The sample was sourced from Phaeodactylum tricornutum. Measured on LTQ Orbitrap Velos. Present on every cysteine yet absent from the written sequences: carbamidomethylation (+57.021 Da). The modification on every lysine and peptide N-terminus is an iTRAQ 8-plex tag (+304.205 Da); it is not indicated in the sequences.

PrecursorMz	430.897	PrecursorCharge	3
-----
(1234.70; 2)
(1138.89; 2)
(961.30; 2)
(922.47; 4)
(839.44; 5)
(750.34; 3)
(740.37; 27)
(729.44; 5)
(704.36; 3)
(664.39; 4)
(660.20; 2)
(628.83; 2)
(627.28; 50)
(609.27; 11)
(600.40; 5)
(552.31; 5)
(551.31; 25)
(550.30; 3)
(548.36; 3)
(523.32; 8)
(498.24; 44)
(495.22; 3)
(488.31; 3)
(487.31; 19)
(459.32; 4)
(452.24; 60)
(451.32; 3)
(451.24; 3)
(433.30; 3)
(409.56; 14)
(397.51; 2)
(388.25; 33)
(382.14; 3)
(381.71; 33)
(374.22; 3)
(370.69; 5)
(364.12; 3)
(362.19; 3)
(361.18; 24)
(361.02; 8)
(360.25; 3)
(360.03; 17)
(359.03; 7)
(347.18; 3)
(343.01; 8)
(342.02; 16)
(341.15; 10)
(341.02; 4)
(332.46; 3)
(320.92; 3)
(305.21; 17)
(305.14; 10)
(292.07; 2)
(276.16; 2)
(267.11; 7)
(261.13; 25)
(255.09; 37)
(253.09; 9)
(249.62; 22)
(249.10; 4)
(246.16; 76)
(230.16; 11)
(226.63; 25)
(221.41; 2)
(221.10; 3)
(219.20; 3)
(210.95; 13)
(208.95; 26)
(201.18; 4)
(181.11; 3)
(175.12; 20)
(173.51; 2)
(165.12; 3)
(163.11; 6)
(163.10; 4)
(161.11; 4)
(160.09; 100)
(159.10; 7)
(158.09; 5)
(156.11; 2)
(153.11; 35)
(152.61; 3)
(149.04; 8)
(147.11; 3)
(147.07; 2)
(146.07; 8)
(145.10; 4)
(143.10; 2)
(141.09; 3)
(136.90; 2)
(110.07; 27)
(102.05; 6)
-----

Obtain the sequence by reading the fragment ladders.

The precursor, m/z 430.897 with charge state 3+, has neutral mass 1289.669 Da.

For the y series, read from the C-terminus and start from water plus a proton (19.018):
y1 175.12: +156.10 = R
y2 246.16: +71.04 = A
y3 361.18: +115.02 = D
y4 498.24: +137.06 = H
y5 627.28: +129.04 = E
y6 740.37: +113.09 = L/I
y7 839.44: +99.07 = V
MH+ - last y ion: 451.24 = M(+15.99) with the terminal +304.21

Take a proton (1.007) as the start and read the b series from the N-terminus:
b1 452.24: +451.23 = M(+15.99) with the terminal +304.21
b2 551.31: +99.07 = V
b3 664.39: +113.08 = L/I

The matched sequence, M(+15.99)VLEHDAR, has a theoretical mass of 1289.670 Da. The steps do not tell L from I, so the letters chosen there are not shown by the ladders.

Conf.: confident, 99%
Assigned peaks:
| m/z | ion |
|---|---|
| 246.16 | y2 |
| 452.24 | b1 |
| 627.28 | y5 |
| 498.24 | y4 |
| 740.37 | y6 |
| 110.07 | Imm-H |
| 551.31 | b2 |
| 361.18 | y3 |
| 249.62 | y4^2 |
| 175.12 | y1 |
| 487.31 | b2-CH4SO |
| 305.21 | intact tag |
| 409.56 | precursor-CH4SO^3 |
| 609.27 | y5-H2O |
| 305.14 | y5-H2O^2 |
| 523.32 | a2 |
| 102.05 | Imm-E |
| 839.44 | y7 |
| 729.44 | b4-CH4SO |
| 600.40 | b3-CH4SO |
| 370.69 | y6^2 |
| 158.09 | y1-NH3 |
| 664.39 | b3 |
| 382.14 | int. EHD |
| 362.19 | y3 13C |
| 364.12 | int. EHD-H2O |
| 495.22 | int. LEHD |
| 488.31 | b2-CH4SO 13C |